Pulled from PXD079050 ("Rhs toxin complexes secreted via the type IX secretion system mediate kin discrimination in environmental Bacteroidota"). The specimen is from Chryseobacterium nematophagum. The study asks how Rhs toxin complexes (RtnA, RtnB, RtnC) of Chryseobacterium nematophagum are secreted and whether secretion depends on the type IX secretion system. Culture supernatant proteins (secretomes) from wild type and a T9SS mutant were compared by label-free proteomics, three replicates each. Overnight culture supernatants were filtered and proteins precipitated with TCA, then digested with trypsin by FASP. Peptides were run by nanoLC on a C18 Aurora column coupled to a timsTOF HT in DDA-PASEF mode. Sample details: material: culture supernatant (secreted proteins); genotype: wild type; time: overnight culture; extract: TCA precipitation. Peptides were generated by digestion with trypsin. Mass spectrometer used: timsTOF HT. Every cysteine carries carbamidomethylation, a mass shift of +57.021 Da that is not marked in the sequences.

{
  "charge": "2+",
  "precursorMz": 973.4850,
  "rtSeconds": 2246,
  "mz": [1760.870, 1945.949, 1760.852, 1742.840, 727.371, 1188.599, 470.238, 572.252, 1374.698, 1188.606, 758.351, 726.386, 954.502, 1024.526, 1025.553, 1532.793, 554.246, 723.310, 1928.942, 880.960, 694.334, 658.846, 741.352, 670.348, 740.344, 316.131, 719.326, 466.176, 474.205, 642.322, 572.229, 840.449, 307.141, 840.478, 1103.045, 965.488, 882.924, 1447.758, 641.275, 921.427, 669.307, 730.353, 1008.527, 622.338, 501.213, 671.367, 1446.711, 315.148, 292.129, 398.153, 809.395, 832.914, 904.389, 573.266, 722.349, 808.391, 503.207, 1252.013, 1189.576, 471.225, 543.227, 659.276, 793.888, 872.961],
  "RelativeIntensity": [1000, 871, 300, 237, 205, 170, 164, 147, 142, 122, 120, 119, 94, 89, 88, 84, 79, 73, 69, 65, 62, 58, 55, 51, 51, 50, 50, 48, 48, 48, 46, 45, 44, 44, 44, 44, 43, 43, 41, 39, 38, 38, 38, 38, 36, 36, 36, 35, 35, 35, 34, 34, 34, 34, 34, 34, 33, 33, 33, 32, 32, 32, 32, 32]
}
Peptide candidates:
* ANPMSASVYANLGSIHGQ[Deamidated]K, 95%
Modifications: deamidation on Q18; Molecular formula: C83H132N24O28S; Monoisotopic mass: 1944.9364 Da; Precursor mass error: +9.8 ppm; Bonds covered: 12 of 18; Measured neutral mass: 1944.955 Da; Order not fixed by the main ion series: A1-N2, P3-M4, S14-I15, H16-K19
Peaks accounted for: 316.131: PMS internal; 470.238: y4; 474.205: PMSAS internal; 501.213: b5; 554.246: b6-H2O; 572.252: b6; 573.266: PMSASV internal; 641.275: b7-H2O; 659.276: b7; 670.348: y6; 727.371: y7; 730.353: a8; 740.344: b8-H2O; 758.351: b8; 840.449: y8; 904.389: b9-NH3; 921.427: b9; 954.502: y9; 1008.527: y10-NH3; 1025.553: y10; 1188.599: y11; 1374.698: y13; 1532.793: y15; 1742.840: y17-H2O; 1760.870: y17; 1945.949: p